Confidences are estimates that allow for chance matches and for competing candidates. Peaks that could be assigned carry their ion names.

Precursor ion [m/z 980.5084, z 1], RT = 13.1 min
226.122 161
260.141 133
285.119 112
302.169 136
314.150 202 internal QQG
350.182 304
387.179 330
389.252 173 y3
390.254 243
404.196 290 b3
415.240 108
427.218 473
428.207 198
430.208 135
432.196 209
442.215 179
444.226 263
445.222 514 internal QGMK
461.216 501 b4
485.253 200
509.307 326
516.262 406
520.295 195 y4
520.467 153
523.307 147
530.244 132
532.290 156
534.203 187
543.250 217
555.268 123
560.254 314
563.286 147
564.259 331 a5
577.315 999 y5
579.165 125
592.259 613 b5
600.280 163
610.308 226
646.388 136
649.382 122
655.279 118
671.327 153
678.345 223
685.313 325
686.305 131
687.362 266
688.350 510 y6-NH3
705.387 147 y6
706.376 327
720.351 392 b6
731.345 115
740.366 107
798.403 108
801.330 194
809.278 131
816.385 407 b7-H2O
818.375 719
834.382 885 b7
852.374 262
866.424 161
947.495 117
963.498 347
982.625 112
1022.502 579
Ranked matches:
  FQQGMKNK: confident, 99%
Modified residues: none
Formula: C42H69N13O12S
Theoretical neutral mass: 979.4909 Da
Explained intensity: 36%
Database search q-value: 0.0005
Neutral mass: 979.501 Da
Order taken from the database: F1-Q2

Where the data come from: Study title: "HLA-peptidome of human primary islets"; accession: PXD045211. Sample source (organism): Homo sapiens. Experimental condition: material: pancreatic islets; clinical group: non-diabetic donor; treatment: none (untreated); extract: HLA class I-bound peptides (W6/32 immunoprecipitation). The spectra come from peptides that were not subjected to protease digestion. Analysis was carried out on timsTOF SCP.